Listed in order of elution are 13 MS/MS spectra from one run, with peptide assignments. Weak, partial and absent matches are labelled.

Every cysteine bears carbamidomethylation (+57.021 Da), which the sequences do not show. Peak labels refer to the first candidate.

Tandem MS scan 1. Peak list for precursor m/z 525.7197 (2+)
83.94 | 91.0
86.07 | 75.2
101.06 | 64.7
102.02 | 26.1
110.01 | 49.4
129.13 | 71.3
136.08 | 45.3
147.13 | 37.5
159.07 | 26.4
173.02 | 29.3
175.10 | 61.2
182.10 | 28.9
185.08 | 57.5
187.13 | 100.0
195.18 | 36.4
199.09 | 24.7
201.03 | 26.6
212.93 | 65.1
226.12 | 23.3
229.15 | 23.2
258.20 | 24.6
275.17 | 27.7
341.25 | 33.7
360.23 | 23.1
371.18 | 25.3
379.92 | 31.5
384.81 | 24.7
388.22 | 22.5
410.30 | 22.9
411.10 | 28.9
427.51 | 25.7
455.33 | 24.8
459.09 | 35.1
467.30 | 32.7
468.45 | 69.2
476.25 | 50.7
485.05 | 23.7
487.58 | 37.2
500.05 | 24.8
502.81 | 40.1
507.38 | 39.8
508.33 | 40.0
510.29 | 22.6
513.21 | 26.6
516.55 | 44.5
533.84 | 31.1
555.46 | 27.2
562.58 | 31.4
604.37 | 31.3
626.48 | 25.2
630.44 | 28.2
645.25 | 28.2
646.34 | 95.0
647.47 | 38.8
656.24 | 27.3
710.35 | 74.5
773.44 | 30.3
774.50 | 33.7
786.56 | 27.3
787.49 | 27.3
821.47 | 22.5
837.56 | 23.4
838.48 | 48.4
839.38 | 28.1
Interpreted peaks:
175.10 y1
476.25 y3
710.35 y5
838.48 y6
468.45 y7++
212.93 b2
341.25 b3
195.18 b2-H2O
410.30 b4-H2O
185.08 a2
516.55 precursor-H2O++
159.07 Imm-W
839.38 y6 13C
Peptide: DPQSM[Oxidation]WDR (prob. 80%); else other (prob. 20%)
Observed mass: 1049.425 Da

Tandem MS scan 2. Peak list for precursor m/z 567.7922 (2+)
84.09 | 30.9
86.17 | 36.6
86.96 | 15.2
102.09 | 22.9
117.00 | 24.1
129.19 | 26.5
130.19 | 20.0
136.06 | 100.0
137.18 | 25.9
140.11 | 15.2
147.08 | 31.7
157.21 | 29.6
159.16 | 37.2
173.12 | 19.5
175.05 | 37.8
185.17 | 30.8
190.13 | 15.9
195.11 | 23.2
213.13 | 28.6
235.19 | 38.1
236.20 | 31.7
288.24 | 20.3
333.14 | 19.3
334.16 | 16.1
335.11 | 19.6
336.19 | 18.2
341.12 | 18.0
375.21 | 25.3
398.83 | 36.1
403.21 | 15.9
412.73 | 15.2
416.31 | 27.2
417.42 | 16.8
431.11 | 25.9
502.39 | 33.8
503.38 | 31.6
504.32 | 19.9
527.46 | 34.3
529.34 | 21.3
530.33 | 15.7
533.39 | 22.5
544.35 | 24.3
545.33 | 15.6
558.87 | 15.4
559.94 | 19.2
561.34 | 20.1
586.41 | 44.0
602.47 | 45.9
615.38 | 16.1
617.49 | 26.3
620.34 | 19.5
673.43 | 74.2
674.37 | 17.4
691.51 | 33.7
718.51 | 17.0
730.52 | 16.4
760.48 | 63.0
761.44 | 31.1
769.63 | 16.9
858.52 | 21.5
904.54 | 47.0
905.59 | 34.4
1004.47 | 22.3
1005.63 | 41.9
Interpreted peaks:
175.05 y1
416.31 y3
529.34 y4
586.41 y5
673.43 y6
760.48 y7
904.54 y9
1005.63 y10
375.21 b4
157.21 y1-H2O
213.13 b2-H2O
102.09 a1
288.24 y2 or b3
558.87 precursor-H2O++
86.17 Imm-L/I
674.37 y6 13C
761.44 y7 13C
905.59 y9 13C
Peptide: ETGSSSGLQLR (prob. 99%)
Calculated mass: 1133.5677 Da | Precursor error: +1.9 ppm | Share of listed intensity explained: 35% | Cleavages seen: 8 of 10 | Observed mass: 1133.570 Da | Residues the ladder does not order: G3-S4, Q9-L10

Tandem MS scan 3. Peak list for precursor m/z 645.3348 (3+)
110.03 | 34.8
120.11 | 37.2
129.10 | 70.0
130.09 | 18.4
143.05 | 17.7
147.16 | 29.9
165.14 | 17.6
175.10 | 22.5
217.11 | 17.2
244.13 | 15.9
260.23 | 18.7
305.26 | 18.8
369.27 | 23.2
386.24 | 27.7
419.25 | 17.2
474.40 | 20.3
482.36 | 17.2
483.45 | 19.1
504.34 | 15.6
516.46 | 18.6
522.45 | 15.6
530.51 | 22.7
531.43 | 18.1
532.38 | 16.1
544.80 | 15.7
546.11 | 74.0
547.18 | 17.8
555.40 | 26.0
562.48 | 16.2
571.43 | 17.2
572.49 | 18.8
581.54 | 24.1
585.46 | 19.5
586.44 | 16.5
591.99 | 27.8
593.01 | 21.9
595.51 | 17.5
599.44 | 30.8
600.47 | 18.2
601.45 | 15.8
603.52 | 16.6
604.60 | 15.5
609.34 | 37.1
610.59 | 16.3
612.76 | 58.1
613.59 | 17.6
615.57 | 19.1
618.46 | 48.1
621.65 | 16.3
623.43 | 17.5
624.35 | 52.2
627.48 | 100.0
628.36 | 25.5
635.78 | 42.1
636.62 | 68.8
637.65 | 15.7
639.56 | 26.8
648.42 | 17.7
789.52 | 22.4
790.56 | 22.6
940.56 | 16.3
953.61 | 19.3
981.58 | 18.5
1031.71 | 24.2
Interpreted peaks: nothing assigned
Peptide: unidentified
Observed mass: 1932.983 Da

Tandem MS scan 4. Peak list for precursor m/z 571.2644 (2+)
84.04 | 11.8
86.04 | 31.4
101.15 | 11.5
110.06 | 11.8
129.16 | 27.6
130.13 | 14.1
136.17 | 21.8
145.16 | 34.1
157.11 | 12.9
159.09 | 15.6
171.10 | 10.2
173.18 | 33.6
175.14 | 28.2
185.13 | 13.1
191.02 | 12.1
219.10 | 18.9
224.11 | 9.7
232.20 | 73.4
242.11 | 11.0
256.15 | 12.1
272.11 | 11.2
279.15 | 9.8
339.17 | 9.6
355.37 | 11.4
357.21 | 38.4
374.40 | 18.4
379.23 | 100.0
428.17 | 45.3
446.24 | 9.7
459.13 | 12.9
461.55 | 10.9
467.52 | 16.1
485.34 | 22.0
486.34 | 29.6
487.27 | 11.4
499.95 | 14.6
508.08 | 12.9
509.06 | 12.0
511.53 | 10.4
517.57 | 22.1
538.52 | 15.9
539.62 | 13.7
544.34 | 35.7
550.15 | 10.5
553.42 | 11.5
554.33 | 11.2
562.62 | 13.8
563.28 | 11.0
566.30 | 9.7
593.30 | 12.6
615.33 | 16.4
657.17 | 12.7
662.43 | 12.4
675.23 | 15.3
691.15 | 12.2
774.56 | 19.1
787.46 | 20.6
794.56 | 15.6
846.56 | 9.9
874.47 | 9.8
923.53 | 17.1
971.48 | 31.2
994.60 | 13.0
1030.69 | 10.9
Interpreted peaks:
175.14 y1
566.30 y4
794.56 y6
923.53 y7
994.60 y8
219.10 b2
157.11 y1-H2O
562.62 precursor-H2O++
136.17 Imm-Y
Peptide: M[Oxidation]AEVEVYER (prob. 75%); else other (prob. 25%)
Observed mass: 1140.514 Da

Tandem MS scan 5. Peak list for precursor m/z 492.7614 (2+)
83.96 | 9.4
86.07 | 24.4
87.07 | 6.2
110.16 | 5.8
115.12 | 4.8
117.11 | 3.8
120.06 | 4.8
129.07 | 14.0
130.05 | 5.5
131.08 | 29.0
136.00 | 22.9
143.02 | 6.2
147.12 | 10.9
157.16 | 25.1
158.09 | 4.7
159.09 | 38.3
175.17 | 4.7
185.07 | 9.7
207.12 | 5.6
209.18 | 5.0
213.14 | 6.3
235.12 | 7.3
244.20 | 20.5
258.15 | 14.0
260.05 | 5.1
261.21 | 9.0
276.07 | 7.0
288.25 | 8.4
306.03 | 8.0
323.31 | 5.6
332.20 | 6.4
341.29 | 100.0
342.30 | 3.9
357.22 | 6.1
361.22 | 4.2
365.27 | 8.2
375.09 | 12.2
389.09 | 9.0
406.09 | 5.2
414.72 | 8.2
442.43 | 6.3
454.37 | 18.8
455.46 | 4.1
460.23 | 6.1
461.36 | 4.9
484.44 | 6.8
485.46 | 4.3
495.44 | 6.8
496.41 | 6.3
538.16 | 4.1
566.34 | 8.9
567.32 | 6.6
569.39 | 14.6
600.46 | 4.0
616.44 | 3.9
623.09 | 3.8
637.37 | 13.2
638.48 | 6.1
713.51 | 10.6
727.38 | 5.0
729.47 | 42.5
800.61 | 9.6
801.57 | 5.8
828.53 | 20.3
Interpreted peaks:
147.12 y1
261.21 y2
332.20 y3
495.44 y4
566.34 y5
637.37 y6
185.07 b2
129.07 y1-H2O
244.20 y2-NH3
157.16 a2
86.07 Imm-L/I
136.00 Imm-Y
638.48 y6 13C
Peptide: ALYAAYANK (prob. 98%)
Calculated mass: 983.5076 Da | Precursor error: +0.6 ppm | Share of listed intensity explained: 25% | Cleavages seen: 7 of 8 | Observed mass: 983.508 Da | Residues the ladder does not order: A1-L2

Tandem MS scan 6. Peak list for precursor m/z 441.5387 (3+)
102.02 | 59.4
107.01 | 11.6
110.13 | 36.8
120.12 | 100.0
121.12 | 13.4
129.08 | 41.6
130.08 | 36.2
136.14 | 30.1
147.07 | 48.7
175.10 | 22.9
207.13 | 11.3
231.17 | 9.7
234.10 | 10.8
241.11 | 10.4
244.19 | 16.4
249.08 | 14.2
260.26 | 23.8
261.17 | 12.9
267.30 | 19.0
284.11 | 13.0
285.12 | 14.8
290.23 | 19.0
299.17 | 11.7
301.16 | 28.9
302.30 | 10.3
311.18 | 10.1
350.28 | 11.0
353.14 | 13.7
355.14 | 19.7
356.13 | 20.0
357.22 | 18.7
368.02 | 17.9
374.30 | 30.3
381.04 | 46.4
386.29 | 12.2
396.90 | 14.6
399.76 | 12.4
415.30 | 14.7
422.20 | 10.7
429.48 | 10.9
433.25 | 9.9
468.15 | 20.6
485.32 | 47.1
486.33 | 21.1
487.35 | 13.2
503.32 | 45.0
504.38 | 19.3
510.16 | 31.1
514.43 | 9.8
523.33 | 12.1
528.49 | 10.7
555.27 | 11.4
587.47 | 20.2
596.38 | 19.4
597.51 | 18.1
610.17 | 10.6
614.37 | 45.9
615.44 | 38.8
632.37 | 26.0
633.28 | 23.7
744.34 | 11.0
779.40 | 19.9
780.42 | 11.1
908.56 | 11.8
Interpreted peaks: nothing assigned
Peptide: no reliable match
Observed mass: 1321.594 Da

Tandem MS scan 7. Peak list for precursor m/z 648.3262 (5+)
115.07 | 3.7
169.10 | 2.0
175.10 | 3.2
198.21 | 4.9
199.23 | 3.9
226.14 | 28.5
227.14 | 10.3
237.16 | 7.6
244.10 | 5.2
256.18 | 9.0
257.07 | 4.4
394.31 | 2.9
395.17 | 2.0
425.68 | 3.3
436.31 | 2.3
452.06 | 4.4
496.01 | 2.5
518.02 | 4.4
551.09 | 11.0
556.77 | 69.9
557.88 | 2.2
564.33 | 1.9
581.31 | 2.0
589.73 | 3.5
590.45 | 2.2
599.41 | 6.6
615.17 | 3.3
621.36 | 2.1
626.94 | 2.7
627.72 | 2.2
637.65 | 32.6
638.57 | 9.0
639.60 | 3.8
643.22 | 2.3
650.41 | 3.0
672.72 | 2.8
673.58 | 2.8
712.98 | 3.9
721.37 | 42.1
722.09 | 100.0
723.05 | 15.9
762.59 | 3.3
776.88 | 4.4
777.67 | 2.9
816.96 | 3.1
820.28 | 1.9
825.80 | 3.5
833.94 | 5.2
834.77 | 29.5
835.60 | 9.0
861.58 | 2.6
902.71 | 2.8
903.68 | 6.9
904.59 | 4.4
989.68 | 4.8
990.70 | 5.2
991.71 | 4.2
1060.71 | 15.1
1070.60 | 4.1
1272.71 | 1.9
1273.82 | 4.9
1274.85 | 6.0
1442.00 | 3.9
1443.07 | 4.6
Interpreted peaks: nothing assigned
Peptide: no peptide assigned
Observed mass: 3236.595 Da

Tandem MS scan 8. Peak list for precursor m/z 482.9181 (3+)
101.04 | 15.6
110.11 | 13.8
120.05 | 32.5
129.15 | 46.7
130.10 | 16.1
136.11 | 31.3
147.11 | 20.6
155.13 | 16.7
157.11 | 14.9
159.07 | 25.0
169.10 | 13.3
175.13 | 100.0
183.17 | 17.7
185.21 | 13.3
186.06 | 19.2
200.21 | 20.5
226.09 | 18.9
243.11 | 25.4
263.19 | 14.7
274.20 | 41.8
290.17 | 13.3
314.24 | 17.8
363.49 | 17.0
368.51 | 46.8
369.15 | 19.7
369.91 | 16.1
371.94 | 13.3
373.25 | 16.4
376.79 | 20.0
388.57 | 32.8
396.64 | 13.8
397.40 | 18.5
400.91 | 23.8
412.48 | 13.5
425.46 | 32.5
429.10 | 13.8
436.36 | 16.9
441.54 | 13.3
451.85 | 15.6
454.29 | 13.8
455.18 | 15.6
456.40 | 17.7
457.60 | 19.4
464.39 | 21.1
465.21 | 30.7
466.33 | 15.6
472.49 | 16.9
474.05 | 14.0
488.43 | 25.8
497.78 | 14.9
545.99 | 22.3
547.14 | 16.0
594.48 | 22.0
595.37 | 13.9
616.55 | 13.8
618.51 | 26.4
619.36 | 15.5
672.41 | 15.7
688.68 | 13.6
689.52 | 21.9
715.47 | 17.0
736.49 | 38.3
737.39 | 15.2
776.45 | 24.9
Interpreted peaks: nothing assigned
Peptide: unassigned
Observed mass: 1445.732 Da

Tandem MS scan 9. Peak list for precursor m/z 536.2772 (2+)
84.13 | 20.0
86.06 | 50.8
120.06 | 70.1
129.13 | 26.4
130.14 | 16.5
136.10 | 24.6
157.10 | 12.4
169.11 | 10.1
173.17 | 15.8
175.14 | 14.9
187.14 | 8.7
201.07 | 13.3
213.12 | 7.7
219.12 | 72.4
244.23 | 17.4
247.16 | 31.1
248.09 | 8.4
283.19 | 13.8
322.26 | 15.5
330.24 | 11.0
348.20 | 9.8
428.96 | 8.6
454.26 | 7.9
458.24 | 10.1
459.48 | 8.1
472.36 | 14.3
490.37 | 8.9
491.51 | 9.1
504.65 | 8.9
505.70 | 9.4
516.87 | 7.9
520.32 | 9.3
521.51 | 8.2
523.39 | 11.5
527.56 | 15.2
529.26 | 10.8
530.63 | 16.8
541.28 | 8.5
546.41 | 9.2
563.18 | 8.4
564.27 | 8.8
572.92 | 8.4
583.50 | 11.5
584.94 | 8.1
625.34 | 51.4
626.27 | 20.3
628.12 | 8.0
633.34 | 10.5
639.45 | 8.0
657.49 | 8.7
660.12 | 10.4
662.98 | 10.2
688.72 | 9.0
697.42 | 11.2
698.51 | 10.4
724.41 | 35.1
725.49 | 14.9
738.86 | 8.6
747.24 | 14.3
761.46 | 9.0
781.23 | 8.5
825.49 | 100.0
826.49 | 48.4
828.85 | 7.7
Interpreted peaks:
175.14 y1
322.26 y2
625.34 y5
724.41 y6
825.49 y7
247.16 b2
348.20 b3
520.32 y4-H2O
330.24 b3-H2O
219.12 a2
527.56 precursor-H2O++
626.27 y5 13C
725.49 y6 13C
826.49 y7 13C
Peptide: FVTVSSEFR (prob. 85%); else other (prob. 15%)
Calculated mass: 1070.5397 Da | Precursor error: +0.2 ppm | Share of listed intensity explained: 41% | Cleavages seen: 5 of 8 | Observed mass: 1070.540 Da | Residues the ladder does not order: F1-V2, S5-E7

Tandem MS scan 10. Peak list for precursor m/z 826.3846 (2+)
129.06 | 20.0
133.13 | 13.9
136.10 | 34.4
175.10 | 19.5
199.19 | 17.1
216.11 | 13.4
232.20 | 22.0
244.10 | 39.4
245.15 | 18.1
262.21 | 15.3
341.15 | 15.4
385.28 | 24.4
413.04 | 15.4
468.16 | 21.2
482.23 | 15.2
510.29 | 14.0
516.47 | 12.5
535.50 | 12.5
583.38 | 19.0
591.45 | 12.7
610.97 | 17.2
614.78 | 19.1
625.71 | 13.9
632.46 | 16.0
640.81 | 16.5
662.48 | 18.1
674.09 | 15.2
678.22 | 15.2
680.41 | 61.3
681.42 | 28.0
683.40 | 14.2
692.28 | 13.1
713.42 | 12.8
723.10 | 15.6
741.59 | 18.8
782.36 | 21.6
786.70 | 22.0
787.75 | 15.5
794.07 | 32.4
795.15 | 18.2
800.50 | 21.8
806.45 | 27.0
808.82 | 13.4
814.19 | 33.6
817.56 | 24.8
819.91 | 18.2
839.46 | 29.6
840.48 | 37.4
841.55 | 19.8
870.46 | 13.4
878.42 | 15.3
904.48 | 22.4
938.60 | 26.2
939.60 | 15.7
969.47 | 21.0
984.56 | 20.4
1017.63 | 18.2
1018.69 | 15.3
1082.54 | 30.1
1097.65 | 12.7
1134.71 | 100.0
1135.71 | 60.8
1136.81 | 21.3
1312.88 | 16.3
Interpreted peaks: nothing assigned
Peptide: not identified
Observed mass: 1650.755 Da

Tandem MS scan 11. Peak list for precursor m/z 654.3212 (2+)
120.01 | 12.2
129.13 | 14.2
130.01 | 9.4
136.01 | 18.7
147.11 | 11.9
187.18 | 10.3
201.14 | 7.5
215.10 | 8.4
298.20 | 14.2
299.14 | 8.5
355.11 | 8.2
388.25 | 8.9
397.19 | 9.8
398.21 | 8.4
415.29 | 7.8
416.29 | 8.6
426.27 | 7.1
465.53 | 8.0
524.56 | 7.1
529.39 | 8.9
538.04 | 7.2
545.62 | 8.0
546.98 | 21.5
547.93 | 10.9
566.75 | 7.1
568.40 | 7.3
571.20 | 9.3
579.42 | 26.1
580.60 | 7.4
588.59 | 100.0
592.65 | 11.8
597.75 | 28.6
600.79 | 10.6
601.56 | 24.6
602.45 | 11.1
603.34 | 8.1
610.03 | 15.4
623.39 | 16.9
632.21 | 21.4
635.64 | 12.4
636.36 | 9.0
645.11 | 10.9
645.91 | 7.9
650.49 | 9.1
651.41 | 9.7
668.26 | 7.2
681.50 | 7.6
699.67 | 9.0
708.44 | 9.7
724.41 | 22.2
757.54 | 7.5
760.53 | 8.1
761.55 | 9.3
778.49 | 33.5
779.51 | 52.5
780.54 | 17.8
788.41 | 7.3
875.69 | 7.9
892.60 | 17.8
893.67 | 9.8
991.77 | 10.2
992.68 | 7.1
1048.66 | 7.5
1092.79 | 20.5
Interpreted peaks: nothing assigned
Peptide: unknown
Observed mass: 1306.628 Da

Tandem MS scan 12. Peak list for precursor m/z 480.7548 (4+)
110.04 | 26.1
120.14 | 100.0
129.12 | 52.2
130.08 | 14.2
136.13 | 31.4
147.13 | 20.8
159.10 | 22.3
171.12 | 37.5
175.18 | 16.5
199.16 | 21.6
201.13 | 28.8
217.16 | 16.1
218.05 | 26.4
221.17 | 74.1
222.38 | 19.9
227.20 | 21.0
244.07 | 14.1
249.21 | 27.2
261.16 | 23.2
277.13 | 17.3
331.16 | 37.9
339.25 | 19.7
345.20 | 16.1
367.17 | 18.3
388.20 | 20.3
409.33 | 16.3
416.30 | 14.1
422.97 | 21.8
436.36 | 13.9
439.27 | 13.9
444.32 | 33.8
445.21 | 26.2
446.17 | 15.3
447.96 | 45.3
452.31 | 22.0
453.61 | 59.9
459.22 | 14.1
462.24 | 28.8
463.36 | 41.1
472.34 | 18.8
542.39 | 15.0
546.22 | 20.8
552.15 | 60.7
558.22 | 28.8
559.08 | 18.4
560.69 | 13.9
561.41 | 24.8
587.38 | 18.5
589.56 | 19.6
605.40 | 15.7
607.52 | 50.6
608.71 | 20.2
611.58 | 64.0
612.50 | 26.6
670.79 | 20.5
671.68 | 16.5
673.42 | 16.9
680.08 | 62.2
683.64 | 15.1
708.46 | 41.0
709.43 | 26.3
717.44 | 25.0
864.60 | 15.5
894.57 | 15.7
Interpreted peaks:
175.18 y1
444.32 y3
422.97 y7++
560.69 y9++
611.58 y10++
680.08 y11++
453.61 y11+++
558.22 y14+++
249.21 b2
589.56 b10++
864.60 b15-H2O++
221.17 a2
110.04 Imm-H
120.14 Imm-F
Peptide: TFEALHTFETALDRLR (prob. 80%); else other (prob. 20%)
Observed mass: 1918.990 Da

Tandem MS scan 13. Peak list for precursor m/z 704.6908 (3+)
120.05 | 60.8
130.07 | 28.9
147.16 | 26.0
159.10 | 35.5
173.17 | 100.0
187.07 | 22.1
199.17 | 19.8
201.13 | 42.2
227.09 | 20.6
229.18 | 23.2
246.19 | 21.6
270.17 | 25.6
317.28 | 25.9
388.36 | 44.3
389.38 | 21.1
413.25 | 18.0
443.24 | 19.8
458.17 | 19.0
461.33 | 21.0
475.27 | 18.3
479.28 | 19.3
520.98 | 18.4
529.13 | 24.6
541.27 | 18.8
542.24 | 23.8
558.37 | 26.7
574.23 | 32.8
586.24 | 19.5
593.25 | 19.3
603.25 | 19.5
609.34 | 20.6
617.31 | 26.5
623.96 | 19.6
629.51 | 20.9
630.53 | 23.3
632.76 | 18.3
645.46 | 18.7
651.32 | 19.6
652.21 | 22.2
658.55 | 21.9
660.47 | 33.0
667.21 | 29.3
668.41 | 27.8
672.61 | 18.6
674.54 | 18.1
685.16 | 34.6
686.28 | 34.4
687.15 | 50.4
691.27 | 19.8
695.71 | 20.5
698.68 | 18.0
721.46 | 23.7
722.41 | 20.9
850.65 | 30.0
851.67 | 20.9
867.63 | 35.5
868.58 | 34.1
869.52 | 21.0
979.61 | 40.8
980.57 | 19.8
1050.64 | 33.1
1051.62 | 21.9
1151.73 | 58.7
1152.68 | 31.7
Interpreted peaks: nothing assigned
Peptide: unidentified
Observed mass: 2111.051 Da

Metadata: Origin (species): Toxoplasma gondii. Proteolytic enzyme: trypsin. The mass spectrometer was Orbitrap Eclipse. Fragment m/z values are accurate only to about 0.5.